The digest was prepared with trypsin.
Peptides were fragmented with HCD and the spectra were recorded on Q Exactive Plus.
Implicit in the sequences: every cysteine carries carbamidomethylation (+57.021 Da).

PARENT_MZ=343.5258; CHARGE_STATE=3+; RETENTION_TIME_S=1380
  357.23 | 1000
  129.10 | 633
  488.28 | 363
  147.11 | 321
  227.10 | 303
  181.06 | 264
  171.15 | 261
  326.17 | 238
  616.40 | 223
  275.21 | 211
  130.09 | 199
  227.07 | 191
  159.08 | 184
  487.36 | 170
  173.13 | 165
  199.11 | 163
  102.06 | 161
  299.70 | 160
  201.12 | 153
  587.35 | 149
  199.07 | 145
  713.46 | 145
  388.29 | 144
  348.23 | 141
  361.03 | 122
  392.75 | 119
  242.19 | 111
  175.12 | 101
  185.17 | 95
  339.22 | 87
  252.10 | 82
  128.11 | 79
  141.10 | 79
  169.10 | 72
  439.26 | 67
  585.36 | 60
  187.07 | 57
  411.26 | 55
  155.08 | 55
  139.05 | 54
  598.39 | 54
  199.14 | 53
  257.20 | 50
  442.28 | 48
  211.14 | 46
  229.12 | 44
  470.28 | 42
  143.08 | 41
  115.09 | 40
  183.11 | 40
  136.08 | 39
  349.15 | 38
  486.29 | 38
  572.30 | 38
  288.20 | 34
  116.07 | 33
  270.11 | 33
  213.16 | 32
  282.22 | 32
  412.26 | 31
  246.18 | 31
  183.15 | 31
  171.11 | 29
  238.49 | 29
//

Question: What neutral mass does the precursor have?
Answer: Evaluating 3 × (m/z − 1.00728) gives 1027.556 Da.

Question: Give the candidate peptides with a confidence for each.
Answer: EDAPEVIKK
Certainty: 0.99

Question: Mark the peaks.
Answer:
* 102.06 = a1
* 129.10 = y1-H2O
* 130.09 = y1-NH3
* 147.11 = y1
* 227.07 = b2-H2O
* 238.49 = y6³⁺
* 257.20 = y2-H2O
* 275.21 = y2
* 299.70 = y5-H2O²⁺
* 326.17 = internal PEV
* 348.23 = y6-H2O²⁺
* 357.23 = y6²⁺
* 388.29 = y3
* 392.75 = y7²⁺
* 439.26 = internal PEVI
* 487.36 = y4
* 598.39 = y5-H2O
* 616.40 = y5
* 713.46 = y6